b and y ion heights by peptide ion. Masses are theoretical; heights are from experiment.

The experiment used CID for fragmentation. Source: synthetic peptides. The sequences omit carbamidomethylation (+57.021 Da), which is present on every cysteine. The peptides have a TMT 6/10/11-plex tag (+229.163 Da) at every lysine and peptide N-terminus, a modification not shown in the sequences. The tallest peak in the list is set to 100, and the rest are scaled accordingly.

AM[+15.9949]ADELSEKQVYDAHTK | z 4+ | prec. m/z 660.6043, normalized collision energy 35
(307.69 9) <y3^2+>;
(343.21 19) <y4^2+>;
(376.28 19) <y1>;
(477.32 56) <y2>;
(516.64 3) <y9^3+>;
(559.65 6) <y10^3+>;
(588.66 3) <y11^3+>;
(614.38 16) <y3>;
(626.36 12) <y12^3+>;
(634.31 12) <b4>;
(669.37 12) <y13^3+>;
(685.42 6) <y4>;
(721.70 9) <b15^3+>;
(725.39 12) <b9^2+>;
(755.38 19) <b16^3+>;
(763.35 16) <b5>;
(774.45 3) <y9^2+>;
(789.42 19) <b10^2+>;
(800.45 12) <y5>;
(838.95 22) <b11^2+>;
(876.43 6) <b6>;
(882.49 6) <y11^2+>;
(920.48 9) <b12^2+>;
(963.47 9) <b7>;
(978.00 100) <b13^2+>;
(1013.51 44) <b14^2+>

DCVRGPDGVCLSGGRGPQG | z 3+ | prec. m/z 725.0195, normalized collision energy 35
(301.15 1) <y3>;
(345.20 8) <b1>;
(358.17 2) <y4>;
(380.70 10) <b4^2+>;
(409.21 3) <b5^2+>;
(457.74 2) <b6^2+>;
(505.23 4) <b2>;
(514.27 4) <y5>;
(515.25 100) <b7^2+>;
(544.27 4) <y11^2+>;
(571.29 3) <y6>;
(593.30 5) <b9^2+>;
(604.30 7) <b3>;
(628.32 8) <y7>;
(630.29 2) <y13^2+>;
(673.31 11) <b10^2+>;
(678.82 2) <y14^2+>;
(707.33 3) <y15^2+>;
(715.35 11) <y8>;
(729.86 2) <b11^2+>;
(760.40 2) <b4>;
(773.37 6) <b12^2+>;
(785.38 3) <y16^2+>;
(801.88 5) <b13^2+>;
(828.43 9) <y9>;
(830.39 7) <b14^2+>;
(834.92 3) <y17^2+>;
(908.44 4) <b15^2+>;
(914.47 12) <b6>;
(988.46 10) <y10>;
(1029.50 3) <b7>;
(1087.53 2) <y11>;
(1144.55 62) <y12>;
(1413.65 2) <y15>

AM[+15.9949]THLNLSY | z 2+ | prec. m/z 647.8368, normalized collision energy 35
(269.11 1) <y2>;
(343.68 7) <b4^2+>;
(400.22 9) <b5^2+>;
(448.24 3) <b2>;
(457.24 97) <b6^2+>;
(496.24 2) <y4>;
(513.78 100) <b7^2+>;
(549.29 30) <b3>;
(557.30 62) <b8^2+>;
(609.32 2) <y5>;
(686.35 12) <b4>;
(746.38 1) <y6>;
(799.43 17) <b5>;
(913.48 4) <b6>

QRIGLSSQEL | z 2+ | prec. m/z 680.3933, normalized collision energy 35
(358.23 3) <b1>;
(399.26 2) <b5^2+>;
(442.78 4) <b6^2+>;
(486.30 4) <b7^2+>;
(514.33 6) <b2>;
(550.32 26) <b8^2+>;
(614.85 100) <b9^2+>;
(627.41 3) <b3>;
(797.52 6) <b5>;
(846.46 2) <y8>;
(884.55 2) <b6>;
(971.58 2) <b7>;
(1002.56 5) <y9>;
(1099.64 5) <b8>;
(1228.68 1) <b9>

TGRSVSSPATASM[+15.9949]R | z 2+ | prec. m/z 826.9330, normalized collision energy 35
(544.34 25) <b3>;
(587.32 8) <b10^2+>;
(622.84 8) <b11^2+>;
(631.37 8) <b4>;
(661.83 17) <y13^2+>;
(666.36 25) <b12^2+>;
(730.44 33) <b5>;
(739.88 33) <b13^2+>;
(749.36 50) <y7>;
(817.47 100) <b6>;
(904.50 17) <b7>;
(923.43 8) <y9>;
(1022.49 8) <y10>;
(1109.53 25) <y11>;
(1173.64 8) <b10>;
(1244.68 8) <b11>;
(1331.71 8) <b12>;
(1478.75 25) <b13>

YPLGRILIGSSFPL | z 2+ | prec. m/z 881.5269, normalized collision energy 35
(376.22 3) <y3>;
(393.23 24) <b1>;
(490.29 2) <b2>;
(521.83 4) <b7^2+>;
(578.38 9) <b8^2+>;
(603.37 3) <b3>;
(607.31 4) <y6>;
(636.89 2) <y12^2+>;
(650.40 10) <b10^2+>;
(660.39 2) <b4>;
(685.41 16) <y13^2+>;
(693.92 52) <b11^2+>;
(720.39 2) <y7>;
(767.45 100) <b12^2+>;
(816.49 19) <b5>;
(833.48 1) <y8>;
(929.58 2) <b6>;
(1042.66 9) <b7>;
(1102.66 1) <y10>;
(1155.75 14) <b8>;
(1159.68 4) <y11>;
(1212.77 3) <b9>;
(1272.77 2) <y12>;
(1299.80 3) <b10>;
(1369.82 60) <y13>;
(1386.83 8) <b11>;
(1533.90 28) <b12>

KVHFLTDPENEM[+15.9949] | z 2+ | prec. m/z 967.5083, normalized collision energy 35
(409.14 2) <y3>;
(587.43 8) <b1>;
(592.88 3) <b6^2+>;
(635.23 43) <y5>;
(650.39 57) <b7^2+>;
(686.50 7) <b2>;
(698.92 2) <b8^2+>;
(750.26 3) <y6>;
(763.44 26) <b9^2+>;
(820.46 15) <b10^2+>;
(823.56 10) <b3>;
(851.31 2) <y7>;
(884.99 42) <b11^2+>;
(970.62 3) <b4>;
(1083.71 10) <b5>;
(1111.46 2) <y9>;
(1184.76 5) <b6>;
(1248.52 2) <y10>;
(1299.78 100) <b7>;
(1347.59 2) <y11>;
(1525.88 1) <b9>

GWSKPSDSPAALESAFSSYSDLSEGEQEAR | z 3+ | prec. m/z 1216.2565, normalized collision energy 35
(459.28 6) <b4^2+>;
(473.27 5) <b2>;
(503.26 5) <y4>;
(509.74 2) <y9^2+>;
(551.33 2) <b6^2+>;
(560.30 5) <b3>;
(608.84 100) <b7^2+>;
(652.36 2) <b8^2+>;
(689.32 24) <y6>;
(700.88 3) <b9^2+>;
(735.82 2) <y13^2+>;
(736.40 15) <b10^2+>;
(771.92 56) <b11^2+>;
(818.36 6) <y7>;
(828.46 26) <b12^2+>;
(888.39 5) <y16^2+>;
(892.98 48) <b13^2+>;
(905.40 24) <y8>;
(917.56 21) <b4>;
(931.91 2) <y17^2+>;
(936.50 35) <b14^2+>;
(972.02 24) <b15^2+>;
(1014.61 2) <b5>;
(1018.48 34) <y9>;
(1045.55 40) <b16^2+>;
(1089.07 16) <b17^2+>;
(1101.65 4) <b6>;
(1124.01 20) <y21^2+>;
(1132.58 12) <b18^2+>;
(1133.51 14) <y10>;
(1172.53 7) <y22^2+>;
(1220.54 4) <y11>;
(1257.63 7) <b20^2+>;
(1303.70 6) <b8>;
(1315.14 54) <b21^2+>;
(1365.60 6) <y26^2+>;
(1371.69 22) <b22^2+>;
(1383.60 18) <y12>;
(1400.76 1) <b9>;
(1415.20 10) <b23^2+>;
(1470.63 24) <y13>;
(1471.79 20) <b10>;
(1479.72 6) <b24^2+>;
(1542.83 2) <b11>;
(1544.23 5) <y27^2+>;
(1557.67 34) <y14>;
(1572.76 12) <b26^2+>;
(1636.79 3) <b27^2+>;
(1655.92 2) <b12>;
(1701.31 2) <b28^2+>;
(1704.73 23) <y15>;
(1736.83 7) <b29^2+>;
(1775.77 7) <y16>;
(1784.96 6) <b13>;
(1862.80 10) <y17>;
(1943.03 2) <b15>;
(1991.85 7) <y18>